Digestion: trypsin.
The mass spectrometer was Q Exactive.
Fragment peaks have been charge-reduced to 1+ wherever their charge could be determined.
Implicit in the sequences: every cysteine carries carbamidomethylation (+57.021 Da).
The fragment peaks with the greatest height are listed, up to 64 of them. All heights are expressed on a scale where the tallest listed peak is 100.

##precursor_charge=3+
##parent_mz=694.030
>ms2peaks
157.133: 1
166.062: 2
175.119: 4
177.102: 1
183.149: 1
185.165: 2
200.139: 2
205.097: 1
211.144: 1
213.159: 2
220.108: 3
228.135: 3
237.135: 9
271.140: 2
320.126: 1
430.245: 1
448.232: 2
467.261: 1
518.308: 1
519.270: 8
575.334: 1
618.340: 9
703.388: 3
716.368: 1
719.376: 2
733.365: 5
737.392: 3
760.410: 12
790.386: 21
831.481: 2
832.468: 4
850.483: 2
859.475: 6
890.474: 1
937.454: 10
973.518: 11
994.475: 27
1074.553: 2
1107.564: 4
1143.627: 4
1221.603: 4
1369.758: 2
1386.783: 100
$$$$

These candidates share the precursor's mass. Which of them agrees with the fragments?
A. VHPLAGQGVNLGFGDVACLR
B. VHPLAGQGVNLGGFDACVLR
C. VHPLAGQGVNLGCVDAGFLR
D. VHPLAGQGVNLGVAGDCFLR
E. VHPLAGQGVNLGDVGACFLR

A = VHPLAGQGVNLGFGDVACLR. The b and y ions that match come to 19 for A, 16 for B, 14 for C, 14 for D and 14 for E.

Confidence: high, 99%
Annotation: 175.12 y1, 177.10 int GF-CO, 183.15 int PL-CO, 200.14 int NL-CO, 205.10 int GF, 211.14 int PL, 228.14 int NL, 237.14 b2, 271.14 int GVN, 320.13 int FGD, 430.25 b9^2+, 448.23 y3, 467.26 int PLAGQ, 518.31 b5, 519.27 y4, 575.33 b6, 618.34 y5, 703.39 b7, 733.37 y6, 760.41 b8, 790.39 y7, 831.48 a9, 859.48 b9, 937.45 y8, 973.52 b10, 994.48 y9, 1107.56 y10, 1143.63 b12, 1221.60 y11